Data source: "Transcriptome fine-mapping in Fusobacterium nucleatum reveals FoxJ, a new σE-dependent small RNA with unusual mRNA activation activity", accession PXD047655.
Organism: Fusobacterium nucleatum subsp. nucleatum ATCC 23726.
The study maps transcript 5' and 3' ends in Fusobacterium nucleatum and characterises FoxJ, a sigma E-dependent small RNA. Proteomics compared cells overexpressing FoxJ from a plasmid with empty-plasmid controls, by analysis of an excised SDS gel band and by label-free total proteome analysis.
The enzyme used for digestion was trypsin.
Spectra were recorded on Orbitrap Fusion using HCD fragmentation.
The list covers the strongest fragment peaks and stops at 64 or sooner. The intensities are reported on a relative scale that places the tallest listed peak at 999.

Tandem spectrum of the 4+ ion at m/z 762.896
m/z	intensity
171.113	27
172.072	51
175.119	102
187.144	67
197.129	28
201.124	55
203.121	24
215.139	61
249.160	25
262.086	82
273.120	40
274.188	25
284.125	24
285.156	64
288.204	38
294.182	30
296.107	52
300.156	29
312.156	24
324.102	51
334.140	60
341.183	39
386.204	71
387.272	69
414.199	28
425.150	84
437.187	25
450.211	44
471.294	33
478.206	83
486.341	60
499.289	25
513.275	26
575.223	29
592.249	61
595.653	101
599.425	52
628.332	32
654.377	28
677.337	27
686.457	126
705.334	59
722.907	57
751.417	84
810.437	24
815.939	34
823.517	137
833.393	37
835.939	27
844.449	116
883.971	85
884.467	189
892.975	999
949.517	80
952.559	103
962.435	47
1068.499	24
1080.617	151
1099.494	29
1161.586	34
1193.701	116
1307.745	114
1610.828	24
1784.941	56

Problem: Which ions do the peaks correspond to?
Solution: 175.119 -> y1 +R; 274.188 -> y2 +V; 387.272 -> y3 +L; 486.341 -> y4 +V; 599.425 -> y5 +I; 686.457 -> y6 +S; 823.517 -> y7 +H; 952.559 -> y8 +E; 1080.617 -> y9 +Q; 1193.701 -> y10 +L; 1307.745 -> y11 +N; 654.377 -> y11^2+; 722.907 -> y12^2+ +H; 751.417 -> y13^2+ +G; 815.939 -> y14^2+ +E; 844.449 -> y15^2+ +G; 1784.941 -> y16 +P; 892.975 -> y16^2+; 595.653 -> y16^3+; 949.517 -> y17^2+ +I; 1161.586 -> y20^2+ +TC(cam)Y; 215.139 -> b2 +LT; 386.204 -> b4 +NG; 499.289 -> b5 +I; 628.332 -> b6 +E; 835.939 -> y15-NH3^2+; 883.971 -> y16-H2O^2+; 884.467 -> y16-NH3^2+; 197.129 -> b2-H2O; 312.156 -> b3-NH3; 810.437 -> b8-H2O; 187.144 -> a2; 471.294 -> a5; 171.113 -> internal-GI; 172.072 -> internal-NG; 201.124 -> internal-VT; 262.086 -> internal-TC(cam); 273.120 -> internal-TNG; 284.125 -> internal-PGE; 285.156 -> internal-NGI; 296.107 -> internal-C(cam)Y-CO; 300.156 -> internal-GIE; 324.102 -> internal-C(cam)Y; 414.199 -> internal-NGIE; 425.150 -> internal-TC(cam)Y; 437.187 -> internal-C(cam)YI; 478.206 -> internal-PGEGH; 592.249 -> internal-PGEGHN

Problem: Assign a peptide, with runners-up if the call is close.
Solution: LTNGIEVTC(cam)YIPGEGHNLQEHSIVLVR
Certainty: very high